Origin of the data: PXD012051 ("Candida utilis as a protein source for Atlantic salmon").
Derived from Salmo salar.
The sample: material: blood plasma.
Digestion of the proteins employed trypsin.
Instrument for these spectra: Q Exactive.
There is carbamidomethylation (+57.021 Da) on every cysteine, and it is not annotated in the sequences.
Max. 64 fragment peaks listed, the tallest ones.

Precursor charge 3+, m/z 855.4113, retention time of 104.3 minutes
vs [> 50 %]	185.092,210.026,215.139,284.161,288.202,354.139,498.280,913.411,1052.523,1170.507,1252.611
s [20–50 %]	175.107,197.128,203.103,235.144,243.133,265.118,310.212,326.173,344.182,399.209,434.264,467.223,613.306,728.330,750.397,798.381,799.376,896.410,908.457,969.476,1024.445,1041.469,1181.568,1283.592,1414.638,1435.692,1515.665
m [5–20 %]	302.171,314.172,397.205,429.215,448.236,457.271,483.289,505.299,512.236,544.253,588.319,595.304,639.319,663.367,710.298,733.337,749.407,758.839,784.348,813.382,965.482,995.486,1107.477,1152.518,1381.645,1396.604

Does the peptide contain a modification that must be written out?
Yes. On the peptide: deamidation on N17.

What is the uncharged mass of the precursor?
2563.212 Da [(m/z − 1.00728) × 3].

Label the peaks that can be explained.
- 175.107: a_2
- 185.092: b_2-H2O
- 197.128: internal-TL-H2O
- 203.103: b_2
- 215.139: internal-TL
- 243.133: internal-LE
- 265.118: internal-YT
- 284.161: b_3-H2O
- 302.171: b_3
- 326.173: internal-TLE-H2O
- 344.182: internal-TLE
- 399.209: y_3
- 498.280: y_4
- 512.236: y_9-H2O++
- 613.306: y_5
- 728.330: y_6
- 799.376: y_7
- 913.411: y_8
- 1024.445: y_9-NH3
- 1041.469: y_9
- 1170.507: y_10
- 1181.568: y_20++
- 1283.592: y_11
- 1414.638: y_12
- 1515.665: y_13

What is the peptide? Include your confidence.
- TTVYTLELQTMLEQNAN[Deamidated]DVSHR	95%